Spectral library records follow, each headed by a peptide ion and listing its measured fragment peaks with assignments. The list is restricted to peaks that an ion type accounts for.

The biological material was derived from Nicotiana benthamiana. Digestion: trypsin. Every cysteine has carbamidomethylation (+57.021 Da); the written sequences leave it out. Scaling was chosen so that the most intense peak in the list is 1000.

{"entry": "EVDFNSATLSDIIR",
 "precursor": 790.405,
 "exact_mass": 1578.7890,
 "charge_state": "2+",
 "peaks": [[817.476, 1000, "y7"], [888.513, 656, "y8"], [1089.593, 599, "y10"], [716.433, 523, "y6"], [603.344, 419, "y5"], [975.541, 361, "y9"], [1236.656, 291, "y11"], [605.258, 221, "b5"], [1351.686, 189, "y12"], [674.284, 182, "b6-18"], [344.142, 173, "b3"], [746.305, 130, "b7-17"], [763.335, 126, "b7"], [610.330, 122, "y11-17^2"], [516.307, 119, "y4"], [957.536, 100, "y9-18"], [745.308, 81, "b7-18"], [864.372, 81, "b8"], [491.222, 78, "b4"], [692.291, 77, "b6"], [585.330, 71, "y5-18"], [847.345, 68, "b8-17"], [1219.618, 68, "y11-17"]]}
Reliability: 0.99